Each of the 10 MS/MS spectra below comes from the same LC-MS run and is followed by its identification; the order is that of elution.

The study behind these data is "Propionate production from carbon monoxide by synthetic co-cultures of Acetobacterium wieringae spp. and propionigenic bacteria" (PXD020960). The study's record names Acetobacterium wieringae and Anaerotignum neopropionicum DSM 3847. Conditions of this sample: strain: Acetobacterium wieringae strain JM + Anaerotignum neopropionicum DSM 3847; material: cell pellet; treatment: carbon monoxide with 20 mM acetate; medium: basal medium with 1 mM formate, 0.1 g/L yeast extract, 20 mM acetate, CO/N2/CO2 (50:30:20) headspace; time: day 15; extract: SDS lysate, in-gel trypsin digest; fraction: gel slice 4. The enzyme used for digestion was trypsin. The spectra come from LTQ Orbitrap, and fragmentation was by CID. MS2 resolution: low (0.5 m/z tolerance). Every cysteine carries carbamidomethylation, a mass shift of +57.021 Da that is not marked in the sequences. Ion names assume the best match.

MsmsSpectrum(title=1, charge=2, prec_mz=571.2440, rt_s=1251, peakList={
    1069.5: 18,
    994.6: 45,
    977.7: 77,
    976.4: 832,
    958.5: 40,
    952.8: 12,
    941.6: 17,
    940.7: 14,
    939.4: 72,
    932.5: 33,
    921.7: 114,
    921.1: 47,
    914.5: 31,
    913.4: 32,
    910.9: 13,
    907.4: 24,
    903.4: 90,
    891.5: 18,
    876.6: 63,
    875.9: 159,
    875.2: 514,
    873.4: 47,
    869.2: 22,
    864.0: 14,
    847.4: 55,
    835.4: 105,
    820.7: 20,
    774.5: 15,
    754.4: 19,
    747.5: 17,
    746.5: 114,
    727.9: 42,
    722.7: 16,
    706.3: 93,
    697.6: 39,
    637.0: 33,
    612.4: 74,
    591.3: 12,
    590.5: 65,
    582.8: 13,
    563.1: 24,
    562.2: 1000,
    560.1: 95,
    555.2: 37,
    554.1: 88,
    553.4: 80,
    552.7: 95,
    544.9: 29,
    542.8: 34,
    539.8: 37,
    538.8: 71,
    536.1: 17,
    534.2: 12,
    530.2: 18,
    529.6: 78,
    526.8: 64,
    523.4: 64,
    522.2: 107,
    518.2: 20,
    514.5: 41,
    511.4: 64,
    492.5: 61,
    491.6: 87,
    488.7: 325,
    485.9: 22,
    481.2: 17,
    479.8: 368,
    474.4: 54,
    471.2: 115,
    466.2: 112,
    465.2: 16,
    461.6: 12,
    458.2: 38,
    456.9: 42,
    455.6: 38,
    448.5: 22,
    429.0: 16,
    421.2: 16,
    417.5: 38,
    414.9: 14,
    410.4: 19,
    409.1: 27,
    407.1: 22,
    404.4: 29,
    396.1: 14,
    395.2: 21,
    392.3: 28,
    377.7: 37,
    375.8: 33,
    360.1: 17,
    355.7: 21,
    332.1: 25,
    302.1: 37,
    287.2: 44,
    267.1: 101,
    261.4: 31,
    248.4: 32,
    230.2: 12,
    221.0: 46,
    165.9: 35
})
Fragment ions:
y2 +TF: 267.1
y5 +ESE: 612.4
y8 +ATH: 921.7
b7: 746.5
b8 +E: 875.2
b9 +T: 976.4
b9^2: 488.7
y4-17: 466.2
y8-18: 903.4
b9-18: 958.5
b9-18^2: 479.8
p-18^2: 562.2
b7 iso1: 747.5
Best hit: GYATHESETF
Probability: 0.95
Close rivals: none close

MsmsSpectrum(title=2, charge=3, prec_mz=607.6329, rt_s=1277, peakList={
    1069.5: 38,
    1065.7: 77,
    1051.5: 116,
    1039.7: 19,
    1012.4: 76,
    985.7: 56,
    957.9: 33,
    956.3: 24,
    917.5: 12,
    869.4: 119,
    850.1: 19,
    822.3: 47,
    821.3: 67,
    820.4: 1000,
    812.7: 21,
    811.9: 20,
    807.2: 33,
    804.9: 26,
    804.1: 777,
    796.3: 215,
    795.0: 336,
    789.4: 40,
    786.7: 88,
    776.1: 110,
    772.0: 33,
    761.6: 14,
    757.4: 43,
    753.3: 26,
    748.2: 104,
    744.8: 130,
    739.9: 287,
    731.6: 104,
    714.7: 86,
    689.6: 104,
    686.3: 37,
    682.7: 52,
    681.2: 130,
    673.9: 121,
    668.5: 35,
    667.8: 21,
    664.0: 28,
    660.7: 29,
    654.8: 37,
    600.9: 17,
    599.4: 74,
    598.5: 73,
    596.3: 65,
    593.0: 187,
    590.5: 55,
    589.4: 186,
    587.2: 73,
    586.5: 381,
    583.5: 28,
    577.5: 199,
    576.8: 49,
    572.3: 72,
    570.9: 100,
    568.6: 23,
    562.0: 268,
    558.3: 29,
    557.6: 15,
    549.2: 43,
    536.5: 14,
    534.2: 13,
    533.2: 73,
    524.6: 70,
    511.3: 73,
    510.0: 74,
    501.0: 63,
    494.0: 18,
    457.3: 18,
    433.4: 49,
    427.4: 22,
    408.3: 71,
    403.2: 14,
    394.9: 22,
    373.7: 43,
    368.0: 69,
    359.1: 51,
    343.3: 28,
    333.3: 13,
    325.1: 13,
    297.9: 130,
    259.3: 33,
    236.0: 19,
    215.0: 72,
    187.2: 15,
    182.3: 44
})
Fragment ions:
y4^2: 297.9
y5 +S: 681.2
y9^2: 533.2
y12^2 +PSK: 689.6
y13^2 +T: 739.9
y15^2 +GA: 804.1
b4: 343.3
b11: 1069.5
b12^2 +A: 570.9
b16^2: 820.4
y15-18^2: 795.0
b12-18^2: 562.0
b14-18^2: 673.9
Best hit: TLGATPSKAEIASHQM[+15.9949]Y
Probability: 0.99
Close rivals: none close

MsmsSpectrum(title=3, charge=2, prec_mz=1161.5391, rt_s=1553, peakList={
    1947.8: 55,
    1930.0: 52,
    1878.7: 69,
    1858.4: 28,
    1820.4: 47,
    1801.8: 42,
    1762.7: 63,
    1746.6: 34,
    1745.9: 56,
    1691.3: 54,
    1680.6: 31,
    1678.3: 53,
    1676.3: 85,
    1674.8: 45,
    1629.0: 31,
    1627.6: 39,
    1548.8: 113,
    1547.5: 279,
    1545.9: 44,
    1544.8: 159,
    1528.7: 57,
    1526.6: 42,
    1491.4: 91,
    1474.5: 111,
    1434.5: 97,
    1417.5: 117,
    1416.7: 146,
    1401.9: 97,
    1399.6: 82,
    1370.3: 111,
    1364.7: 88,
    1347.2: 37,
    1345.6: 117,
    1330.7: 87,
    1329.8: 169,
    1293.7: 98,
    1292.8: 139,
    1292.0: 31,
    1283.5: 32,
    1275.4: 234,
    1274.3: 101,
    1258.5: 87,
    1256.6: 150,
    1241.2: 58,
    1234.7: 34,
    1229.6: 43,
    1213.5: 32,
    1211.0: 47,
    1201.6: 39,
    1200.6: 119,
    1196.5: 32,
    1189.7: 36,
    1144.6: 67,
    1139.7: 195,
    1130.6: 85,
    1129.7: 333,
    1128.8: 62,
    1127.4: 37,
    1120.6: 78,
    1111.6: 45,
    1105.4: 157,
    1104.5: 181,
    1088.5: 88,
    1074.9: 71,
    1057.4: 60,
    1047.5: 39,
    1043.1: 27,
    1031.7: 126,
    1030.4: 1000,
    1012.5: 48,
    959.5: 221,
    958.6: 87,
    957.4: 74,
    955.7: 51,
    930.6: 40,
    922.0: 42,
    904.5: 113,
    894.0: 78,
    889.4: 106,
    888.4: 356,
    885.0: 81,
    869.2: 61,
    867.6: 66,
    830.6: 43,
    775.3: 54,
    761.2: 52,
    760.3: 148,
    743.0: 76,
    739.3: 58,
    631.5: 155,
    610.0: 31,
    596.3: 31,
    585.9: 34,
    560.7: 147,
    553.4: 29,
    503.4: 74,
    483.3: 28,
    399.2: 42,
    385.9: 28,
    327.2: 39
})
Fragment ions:
y5: 503.4
y7 +AG: 631.5
y8 +E: 760.3
y10 +GA: 888.4
y11 +A: 959.5
y12 +A: 1030.4
y13 +V: 1129.7
y14 +A: 1200.6
y15 +E: 1329.8
b8: 775.3
b13: 1292.8
b15 +AA: 1434.5
b16 +G: 1491.4
b19 +AEA: 1762.7
b22 +GGA: 1947.8
y12-18: 1012.5
y13-18: 1111.6
b5-18: 399.2
b9-18: 904.5
b11-18: 1104.5
b13-17: 1275.4
b14-18: 1345.6
b15-18: 1416.7
b17-18: 1544.8
b18-17: 1674.8
b19-17: 1745.9
b20-18: 1801.8
y8 iso1: 761.2
y10 iso1: 889.4
y13 iso1: 1130.6
y14 iso1: 1201.6
b13 iso1: 1293.7
y15 iso1: 1330.7
b15-18 iso1: 1417.5
b17-18 iso1: 1545.9
Best hit: SGTGNTQEM[+15.9949]AEAVAAGAEAGGAEVK
Probability: 0.99
Close rivals: none close

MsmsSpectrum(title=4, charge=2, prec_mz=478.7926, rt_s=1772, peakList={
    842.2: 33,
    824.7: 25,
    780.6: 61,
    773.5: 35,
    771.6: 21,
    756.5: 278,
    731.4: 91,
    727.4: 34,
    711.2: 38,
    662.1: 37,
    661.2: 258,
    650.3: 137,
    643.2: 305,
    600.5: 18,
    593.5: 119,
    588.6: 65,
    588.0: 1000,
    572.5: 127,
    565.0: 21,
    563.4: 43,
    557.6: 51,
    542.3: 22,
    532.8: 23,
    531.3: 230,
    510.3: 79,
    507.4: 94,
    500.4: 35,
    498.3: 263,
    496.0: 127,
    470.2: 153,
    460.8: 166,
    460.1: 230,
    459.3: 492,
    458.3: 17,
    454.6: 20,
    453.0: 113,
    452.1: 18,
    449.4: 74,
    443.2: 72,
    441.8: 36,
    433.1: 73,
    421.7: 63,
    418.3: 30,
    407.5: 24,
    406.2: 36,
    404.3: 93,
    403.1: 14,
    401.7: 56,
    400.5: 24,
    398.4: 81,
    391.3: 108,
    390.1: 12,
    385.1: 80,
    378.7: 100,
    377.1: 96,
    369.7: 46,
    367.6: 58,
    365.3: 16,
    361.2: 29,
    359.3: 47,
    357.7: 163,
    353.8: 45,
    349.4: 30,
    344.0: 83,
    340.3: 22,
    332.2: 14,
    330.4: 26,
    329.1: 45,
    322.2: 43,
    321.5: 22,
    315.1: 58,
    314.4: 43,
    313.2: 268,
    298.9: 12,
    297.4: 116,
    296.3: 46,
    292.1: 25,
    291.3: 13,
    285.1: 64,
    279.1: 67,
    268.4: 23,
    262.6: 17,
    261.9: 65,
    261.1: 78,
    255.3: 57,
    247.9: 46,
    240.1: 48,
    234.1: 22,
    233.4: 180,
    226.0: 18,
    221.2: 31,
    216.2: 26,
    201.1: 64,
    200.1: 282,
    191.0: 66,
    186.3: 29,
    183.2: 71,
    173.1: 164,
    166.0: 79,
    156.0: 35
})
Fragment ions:
y2 +NK: 261.1
y4 +TP: 459.3
y5 +L: 572.5
y6 +A: 643.2
y7 +L: 756.5
y7^2: 378.7
b4: 385.1
b5 +L: 498.3
y3-18: 340.3
b2-18: 183.2
a2: 173.1
Best hit: SILALTPNK
Probability: 0.95
Close rivals: none close

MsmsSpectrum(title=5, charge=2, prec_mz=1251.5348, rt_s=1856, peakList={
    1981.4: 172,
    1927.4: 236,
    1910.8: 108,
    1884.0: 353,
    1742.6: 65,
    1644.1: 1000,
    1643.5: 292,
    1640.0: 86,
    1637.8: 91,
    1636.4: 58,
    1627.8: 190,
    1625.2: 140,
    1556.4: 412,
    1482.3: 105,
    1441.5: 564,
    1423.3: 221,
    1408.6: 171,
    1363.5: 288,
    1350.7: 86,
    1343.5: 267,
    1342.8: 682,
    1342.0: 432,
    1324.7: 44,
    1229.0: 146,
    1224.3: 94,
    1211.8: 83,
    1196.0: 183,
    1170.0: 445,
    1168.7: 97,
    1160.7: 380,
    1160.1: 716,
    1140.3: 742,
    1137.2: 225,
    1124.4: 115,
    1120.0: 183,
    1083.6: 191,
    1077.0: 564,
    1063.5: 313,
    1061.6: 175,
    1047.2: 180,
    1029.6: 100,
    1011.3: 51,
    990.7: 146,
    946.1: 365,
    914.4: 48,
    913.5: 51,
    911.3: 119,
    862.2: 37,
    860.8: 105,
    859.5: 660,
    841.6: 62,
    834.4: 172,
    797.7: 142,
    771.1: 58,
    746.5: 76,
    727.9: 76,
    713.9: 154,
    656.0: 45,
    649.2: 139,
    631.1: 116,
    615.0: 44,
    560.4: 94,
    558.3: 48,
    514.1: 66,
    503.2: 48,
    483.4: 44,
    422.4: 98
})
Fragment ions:
y5: 503.2
y8 +DED: 862.2
y10 +YD: 1140.3
y12 +SD: 1342.8
y13 +V: 1441.5
y14 +D: 1556.4
y15 +S: 1643.5
y21^2: 1137.2
b6: 631.1
b8 +DI: 859.5
b9 +S: 946.1
b10 +D: 1061.6
b11 +V: 1160.1
b7-18: 727.9
Best hit: LDADTDDISDVSDYDDEDGVTVK
Probability: 0.90
Close rivals: none close

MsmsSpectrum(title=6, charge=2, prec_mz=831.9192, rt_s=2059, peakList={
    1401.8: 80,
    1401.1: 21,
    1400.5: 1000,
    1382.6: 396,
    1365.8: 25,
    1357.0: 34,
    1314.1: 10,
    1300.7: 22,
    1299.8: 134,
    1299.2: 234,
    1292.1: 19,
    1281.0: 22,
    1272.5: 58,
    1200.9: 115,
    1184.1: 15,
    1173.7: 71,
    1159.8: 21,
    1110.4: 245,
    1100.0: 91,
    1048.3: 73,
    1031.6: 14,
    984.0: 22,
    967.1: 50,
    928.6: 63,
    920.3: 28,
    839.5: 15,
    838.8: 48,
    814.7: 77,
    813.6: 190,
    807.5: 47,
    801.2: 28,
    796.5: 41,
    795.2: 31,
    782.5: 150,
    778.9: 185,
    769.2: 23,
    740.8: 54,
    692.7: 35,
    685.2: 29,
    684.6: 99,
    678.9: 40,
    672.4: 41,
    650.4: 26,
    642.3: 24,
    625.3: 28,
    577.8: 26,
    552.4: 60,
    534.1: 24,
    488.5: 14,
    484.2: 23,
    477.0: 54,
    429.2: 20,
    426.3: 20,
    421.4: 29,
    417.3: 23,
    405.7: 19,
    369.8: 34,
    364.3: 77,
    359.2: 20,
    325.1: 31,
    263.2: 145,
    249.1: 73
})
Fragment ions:
y2 +PF: 263.2
y3 +T: 364.3
y7: 807.5
b10: 1200.9
b11 +V: 1299.8
b12 +T: 1400.5
y9-17: 1031.6
y10-18: 1159.8
b7-17: 839.5
b12-18: 1382.6
b11 iso1: 1300.7
Best hit: ELENEQLKSEVTPF
Probability: 0.99
Close rivals: none close

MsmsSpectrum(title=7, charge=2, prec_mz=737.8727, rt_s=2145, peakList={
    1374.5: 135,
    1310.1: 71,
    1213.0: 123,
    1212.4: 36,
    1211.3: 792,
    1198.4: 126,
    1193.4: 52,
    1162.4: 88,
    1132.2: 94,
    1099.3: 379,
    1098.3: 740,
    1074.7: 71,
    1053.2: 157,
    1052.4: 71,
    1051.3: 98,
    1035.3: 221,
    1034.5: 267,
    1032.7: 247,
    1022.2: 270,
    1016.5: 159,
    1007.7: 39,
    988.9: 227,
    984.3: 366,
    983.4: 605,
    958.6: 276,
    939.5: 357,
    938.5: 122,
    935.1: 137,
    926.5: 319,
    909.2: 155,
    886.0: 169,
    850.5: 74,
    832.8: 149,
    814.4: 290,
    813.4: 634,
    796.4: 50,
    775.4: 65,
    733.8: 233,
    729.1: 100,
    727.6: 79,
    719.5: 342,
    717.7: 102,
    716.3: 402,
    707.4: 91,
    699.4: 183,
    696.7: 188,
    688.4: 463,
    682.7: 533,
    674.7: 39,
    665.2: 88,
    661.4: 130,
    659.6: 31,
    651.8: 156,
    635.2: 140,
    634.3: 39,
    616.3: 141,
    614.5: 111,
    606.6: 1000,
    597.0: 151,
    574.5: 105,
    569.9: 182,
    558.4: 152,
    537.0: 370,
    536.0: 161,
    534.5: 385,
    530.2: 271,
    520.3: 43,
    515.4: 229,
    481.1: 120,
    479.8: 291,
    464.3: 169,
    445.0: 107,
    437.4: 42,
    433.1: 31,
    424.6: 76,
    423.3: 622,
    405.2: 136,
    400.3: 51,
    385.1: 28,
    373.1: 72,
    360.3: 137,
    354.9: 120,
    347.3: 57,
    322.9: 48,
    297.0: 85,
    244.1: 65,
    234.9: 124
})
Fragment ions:
y3 +M[+15.9949]EK: 423.3
y5 +YI: 699.4
y6 +N: 813.4
y7 +L: 926.5
y8 +G: 983.4
y9 +D: 1098.3
y10 +I: 1211.3
y10^2: 606.6
y11 +Y: 1374.5
b6: 661.4
b7 +N: 775.4
b8 +Y: 938.5
b9 +I: 1051.3
b10 +M[+15.9949]: 1198.4
y3-18: 405.2
y6-17: 796.4
b5-18: 530.2
b9-17: 1034.5
a5: 520.3
y6 iso1: 814.4
y8 iso1: 984.3
b9-17 iso1: 1035.3
b9 iso1: 1052.4
y9 iso1: 1099.3
y10 iso1: 1212.4
Best hit: VYIDGLNYIM[+15.9949]EK via the M+1 peak
Probability: 0.99
Close rivals: none close

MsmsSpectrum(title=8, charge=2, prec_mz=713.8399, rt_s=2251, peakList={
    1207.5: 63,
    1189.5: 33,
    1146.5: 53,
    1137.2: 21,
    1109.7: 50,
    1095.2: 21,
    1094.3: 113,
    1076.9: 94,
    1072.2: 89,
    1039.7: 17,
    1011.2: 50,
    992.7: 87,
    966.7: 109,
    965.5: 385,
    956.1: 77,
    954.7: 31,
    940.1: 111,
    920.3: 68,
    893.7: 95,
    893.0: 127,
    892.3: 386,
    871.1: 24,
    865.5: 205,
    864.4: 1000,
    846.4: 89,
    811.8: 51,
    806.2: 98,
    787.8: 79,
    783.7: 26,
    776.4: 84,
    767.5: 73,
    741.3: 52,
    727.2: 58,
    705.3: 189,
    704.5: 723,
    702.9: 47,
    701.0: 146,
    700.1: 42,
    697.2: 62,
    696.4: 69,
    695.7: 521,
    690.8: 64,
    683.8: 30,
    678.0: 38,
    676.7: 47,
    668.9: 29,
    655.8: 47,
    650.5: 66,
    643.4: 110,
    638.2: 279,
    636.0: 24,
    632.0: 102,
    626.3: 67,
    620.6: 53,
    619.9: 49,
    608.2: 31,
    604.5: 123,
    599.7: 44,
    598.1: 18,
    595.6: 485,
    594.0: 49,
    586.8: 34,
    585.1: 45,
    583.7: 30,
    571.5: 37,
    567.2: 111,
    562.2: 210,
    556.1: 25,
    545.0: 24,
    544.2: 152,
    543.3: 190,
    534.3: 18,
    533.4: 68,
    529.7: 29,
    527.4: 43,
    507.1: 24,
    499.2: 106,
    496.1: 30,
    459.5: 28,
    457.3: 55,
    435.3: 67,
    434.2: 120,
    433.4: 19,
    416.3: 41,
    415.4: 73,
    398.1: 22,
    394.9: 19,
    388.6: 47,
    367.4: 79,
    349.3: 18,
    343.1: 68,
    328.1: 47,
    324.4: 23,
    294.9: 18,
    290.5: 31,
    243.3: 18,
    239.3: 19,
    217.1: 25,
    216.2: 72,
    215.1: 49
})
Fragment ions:
y7: 864.4
y8 +T: 965.5
y9 +E: 1094.3
y10 +L: 1207.5
y10^2: 604.5
b5: 562.2
b7 +PF: 806.2
y7-18: 846.4
y10-18: 1189.5
p-18^2: 704.5
y7 iso1: 865.5
y9 iso1: 1095.2
Best hit: AFLETPFSNDER via the M+1 peak
Probability: 0.99
Close rivals: none close

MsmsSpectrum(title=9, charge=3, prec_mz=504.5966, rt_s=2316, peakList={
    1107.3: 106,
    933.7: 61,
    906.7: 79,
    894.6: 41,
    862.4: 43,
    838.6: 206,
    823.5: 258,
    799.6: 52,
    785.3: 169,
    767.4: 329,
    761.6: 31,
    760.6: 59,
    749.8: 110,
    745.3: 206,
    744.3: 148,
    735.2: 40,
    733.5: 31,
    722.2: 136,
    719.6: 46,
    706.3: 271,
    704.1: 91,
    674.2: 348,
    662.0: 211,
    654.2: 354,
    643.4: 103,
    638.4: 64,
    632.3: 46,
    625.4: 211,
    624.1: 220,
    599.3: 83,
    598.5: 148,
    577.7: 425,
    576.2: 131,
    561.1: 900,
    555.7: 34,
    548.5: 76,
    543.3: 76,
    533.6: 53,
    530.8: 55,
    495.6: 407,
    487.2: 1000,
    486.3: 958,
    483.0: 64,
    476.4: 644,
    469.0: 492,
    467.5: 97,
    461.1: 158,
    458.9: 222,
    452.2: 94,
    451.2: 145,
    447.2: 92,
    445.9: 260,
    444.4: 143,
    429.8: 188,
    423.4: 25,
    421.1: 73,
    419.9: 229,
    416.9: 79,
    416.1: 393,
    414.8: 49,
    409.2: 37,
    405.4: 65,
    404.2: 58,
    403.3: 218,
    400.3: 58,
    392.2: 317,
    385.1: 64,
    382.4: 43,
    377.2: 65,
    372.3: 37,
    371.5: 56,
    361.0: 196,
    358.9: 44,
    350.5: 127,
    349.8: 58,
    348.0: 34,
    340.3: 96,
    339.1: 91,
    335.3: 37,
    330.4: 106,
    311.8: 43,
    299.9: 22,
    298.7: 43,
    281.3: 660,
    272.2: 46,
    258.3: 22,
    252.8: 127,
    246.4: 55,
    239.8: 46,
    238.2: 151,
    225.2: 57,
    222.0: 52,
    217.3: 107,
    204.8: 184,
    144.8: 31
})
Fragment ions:
y3 +DVK: 361.0
y5 +NY: 638.4
y6 +E: 767.4
y7^2 +A: 419.9
y8^2 +I: 476.4
y10 +GV: 1107.3
y12^2 +IS: 654.2
b2 +GF: 204.8
b6: 561.1
b7 +I: 674.2
b8 +A: 745.3
b11^2 +ENY: 576.2
b6-18: 543.3
Best hit: GFISGVIAENYDVK
Probability: 0.99
Close rivals: none close

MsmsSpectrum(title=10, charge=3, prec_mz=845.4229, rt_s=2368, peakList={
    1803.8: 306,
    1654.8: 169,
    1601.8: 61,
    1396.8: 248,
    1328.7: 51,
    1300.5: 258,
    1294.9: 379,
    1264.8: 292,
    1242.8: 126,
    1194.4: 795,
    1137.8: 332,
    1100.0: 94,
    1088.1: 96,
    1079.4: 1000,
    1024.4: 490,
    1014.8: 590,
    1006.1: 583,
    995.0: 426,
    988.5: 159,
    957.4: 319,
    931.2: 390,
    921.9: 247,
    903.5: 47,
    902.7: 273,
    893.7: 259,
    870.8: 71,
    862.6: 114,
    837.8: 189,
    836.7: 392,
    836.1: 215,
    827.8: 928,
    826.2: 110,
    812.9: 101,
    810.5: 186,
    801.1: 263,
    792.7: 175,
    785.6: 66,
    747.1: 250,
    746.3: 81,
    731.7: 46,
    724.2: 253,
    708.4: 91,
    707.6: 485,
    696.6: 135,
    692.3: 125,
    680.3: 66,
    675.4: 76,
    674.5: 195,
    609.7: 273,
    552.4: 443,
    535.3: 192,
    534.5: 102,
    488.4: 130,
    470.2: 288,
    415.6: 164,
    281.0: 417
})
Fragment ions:
y4: 488.4
y6 +SV: 674.5
y7 +G: 731.7
y8 +M: 862.6
b5: 470.2
b14: 1300.5
b15^2 +L: 707.6
b17 +ST: 1601.8
b17^2: 801.1
b18^2 +A: 836.7
b19 +M: 1803.8
b19^2: 902.7
b20^2 +G: 931.2
b22^2 +SV: 1024.4
b24^2 +EV: 1137.8
b25^2 +I: 1194.4
b17-18^2: 792.7
b18-18: 1654.8
b18-18^2: 827.8
b19-18^2: 893.7
b20-18^2: 921.9
b22-18^2: 1014.8
b23-18^2: 1079.4
b8-18 or y15-17^2: 724.2
y6 iso1: 675.4
Best hit: IAGNNGTNDITDGGLSTAMGSVEVIK
Probability: 0.90
Close rivals: none close